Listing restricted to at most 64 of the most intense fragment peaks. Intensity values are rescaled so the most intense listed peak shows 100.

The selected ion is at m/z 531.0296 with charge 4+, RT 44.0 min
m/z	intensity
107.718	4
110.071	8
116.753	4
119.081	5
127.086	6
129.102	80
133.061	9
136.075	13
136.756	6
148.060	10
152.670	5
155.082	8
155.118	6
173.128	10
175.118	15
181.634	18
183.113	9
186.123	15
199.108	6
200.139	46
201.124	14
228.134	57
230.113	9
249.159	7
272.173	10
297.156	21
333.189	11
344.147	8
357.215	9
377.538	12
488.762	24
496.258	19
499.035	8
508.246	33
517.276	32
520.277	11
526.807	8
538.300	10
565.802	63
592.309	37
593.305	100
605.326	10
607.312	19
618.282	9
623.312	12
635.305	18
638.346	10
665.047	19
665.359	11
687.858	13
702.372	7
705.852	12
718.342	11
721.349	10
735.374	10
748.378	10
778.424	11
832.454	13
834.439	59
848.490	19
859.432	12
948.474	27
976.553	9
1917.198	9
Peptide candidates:
1) KYIDDLKDPGPTGKPYSAR [0.99]
Modifications: none
Molecular formula: C95H149N25O30
Theoretical neutral mass: 2120.0902 Da
Share of listed intensity explained: 38%
Backbone bonds with an ion: 12 of 18
Neutral mass: 2120.089 Da
Residues whose order the peaks leave open: K1-D4, P11-T12, G13-K14, S17-A18
Fragment assignments: 136.075 -> immonium Y, 175.118 -> y1, 297.156 -> y5(2+), 333.189 -> y3, 344.147 -> internal-IDD, 357.215 -> internal-DLK, 377.538 -> y11(3+), 488.762 -> y9(2+), 496.258 -> y4, 517.276 -> y10(2+), 520.277 -> b4, 538.300 -> internal-PGPTGK, 565.802 -> y11(2+), 593.305 -> y5, 607.312 -> a5, 618.282 -> b5-NH3, 623.312 -> y12(2+), 635.305 -> b5, 748.378 -> b6, 778.424 -> y7

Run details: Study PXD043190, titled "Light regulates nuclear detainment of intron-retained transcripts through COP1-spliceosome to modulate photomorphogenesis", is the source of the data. Sampled organism(s): Arabidopsis thaliana. The sample: genotype: DCS1 overexpression (YFP tag); treatment: immunoprecipitation bait DCS1 (YFP tag). Protease for the digest: trypsin. Instrument and fragmentation method: Orbitrap Fusion, HCD.